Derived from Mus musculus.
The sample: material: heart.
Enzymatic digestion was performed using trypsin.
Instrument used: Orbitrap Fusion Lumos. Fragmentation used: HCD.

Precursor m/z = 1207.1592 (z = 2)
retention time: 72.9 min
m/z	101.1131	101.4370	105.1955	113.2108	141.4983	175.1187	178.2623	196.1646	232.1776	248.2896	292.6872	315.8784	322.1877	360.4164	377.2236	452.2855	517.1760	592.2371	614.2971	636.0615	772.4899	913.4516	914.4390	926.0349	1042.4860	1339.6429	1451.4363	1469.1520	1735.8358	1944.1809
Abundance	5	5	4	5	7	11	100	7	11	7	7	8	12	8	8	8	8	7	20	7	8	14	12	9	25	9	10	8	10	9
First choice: [+304.2071]-FK[+304.2071]TTGLDEGLEYEFR
Posterior probability: 0.90
Backbone bonds with an ion: 6 of 14 | Protein match: Titin (Ttn, A2ASS6) | Position in protein: 26353-26367 | Taxon: Mus musculus | Neutral mass: 2412.304 Da | Stretches of unproven order: K2-D7, G9-E11, Y12-E13
Labelled peaks:
175.1187	y1
322.1877	y2
452.2855	b1
614.2971	y4
913.4516	y7
1042.4860	y8